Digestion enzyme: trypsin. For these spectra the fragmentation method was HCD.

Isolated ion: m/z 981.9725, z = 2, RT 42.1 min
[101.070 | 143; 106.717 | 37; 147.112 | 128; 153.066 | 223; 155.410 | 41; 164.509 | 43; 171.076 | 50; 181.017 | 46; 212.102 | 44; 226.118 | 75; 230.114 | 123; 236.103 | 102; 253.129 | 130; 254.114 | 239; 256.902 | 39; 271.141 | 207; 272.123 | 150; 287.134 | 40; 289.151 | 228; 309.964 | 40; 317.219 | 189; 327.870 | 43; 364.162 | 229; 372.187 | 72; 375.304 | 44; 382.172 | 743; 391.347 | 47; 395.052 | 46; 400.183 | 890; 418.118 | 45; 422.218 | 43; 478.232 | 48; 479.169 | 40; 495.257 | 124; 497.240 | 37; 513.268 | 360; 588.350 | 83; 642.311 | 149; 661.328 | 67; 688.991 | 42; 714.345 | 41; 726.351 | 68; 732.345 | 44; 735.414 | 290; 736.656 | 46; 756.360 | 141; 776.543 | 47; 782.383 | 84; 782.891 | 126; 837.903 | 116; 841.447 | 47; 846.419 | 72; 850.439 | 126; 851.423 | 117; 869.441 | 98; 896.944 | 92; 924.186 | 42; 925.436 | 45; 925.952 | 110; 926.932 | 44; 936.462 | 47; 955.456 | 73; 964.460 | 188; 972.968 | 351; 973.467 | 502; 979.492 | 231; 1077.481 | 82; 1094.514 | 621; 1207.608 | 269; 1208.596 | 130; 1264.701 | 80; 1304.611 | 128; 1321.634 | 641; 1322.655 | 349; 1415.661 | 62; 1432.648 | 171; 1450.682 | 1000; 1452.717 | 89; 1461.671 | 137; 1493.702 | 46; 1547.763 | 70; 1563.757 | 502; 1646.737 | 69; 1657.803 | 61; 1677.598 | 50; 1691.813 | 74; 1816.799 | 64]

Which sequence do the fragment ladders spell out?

Given a precursor m/z of 981.9725 and a charge of 2+, the neutral mass equals 1961.930 Da.

The y series is read from the C-terminus and starts from water plus a proton (19.018):
y1 147.112: +128.094 = K
y3 317.219: +170.107 = tentatively A + V, or G + L/I, order unknown
y5 588.350: +271.131 = tentatively D + R, order unknown
y6 735.414: +147.064 = F
y7 850.439: +115.025 = D
y8 979.492: +129.053 = E
y9 1094.514: +115.022 = D
y10 1207.608: +113.094 = L/I
y11 1321.634: +114.026 = N
y12 1450.682: +129.048 = E
y13 1563.757: +113.075 = L/I
y14 1691.813: +128.056 = Q
What remains between the final y ion and the whole peptide (MH+)? 271.12 = tentatively D + R, order unknown

Series: b; read from: N-terminus; start: a proton (1.007):
b(n) 171.076: +170.069 = an unread stretch
b(n) 272.123: +101.047 = T
b(n) 400.183: +128.060 = Q
b(n) 513.268: +113.085 = L/I
b(n) 642.311: +129.043 = E
b(n) 756.360: +114.049 = N
b(n) 869.441: +113.081 = L/I
b(n) 1646.737: +777.296 = an unread stretch
MH+ less water exceeds the last b ion by 298.19, corresponding to an unread stretch

Result: [170.069 Da]TQLENLDEDF[271.131 Da][170.107 Da]K, incomplete where a mass is shown. L stands for leucine or isoleucine, which have the same mass.

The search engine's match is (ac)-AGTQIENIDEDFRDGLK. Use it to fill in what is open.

Gap 170.069 -> (ac)-AG (170.069)
Gap 271.131 -> RD (271.128)
Gap 170.107 -> GL (170.106)
Its calculated mass is 1961.933 Da, and the precursor gives 1961.930.

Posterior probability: 99%
Interpreted peaks: immonium Q 101.07 | y1 147.11 | b2-18 153.07 | b2 171.08 | int. TQ-18 212.10 | int. TQ 230.11 | b3-18 254.11 | b3 272.12 | int. GTQ 287.13 | y3 317.22 | a4 372.19 | b4-18 382.17 | b4 400.18 | b5-18 495.26 | b5 513.27 | y5 588.35 | b6 642.31 | y11^2 661.33 | y6 735.41 | b7 756.36 | y13^2 782.38 | y13^2 iso1 782.89 | y14-17^2 837.90 | a8 841.45 | y14^2 846.42 | y7 850.44 | b8-18 851.42 | b8 869.44 | y15^2 896.94 | y16^2 925.44 | p-18^2 972.97 | p-17^2 973.47 | y8 979.49 | y9-17 1077.48 | y9 1094.51 | y10 1207.61 | y11-17 1304.61 | y11 1321.63 | y12-18 1432.65 | y12 1450.68 | y13 1563.76 | b14 1646.74 | y14 1691.81 | b16 1816.80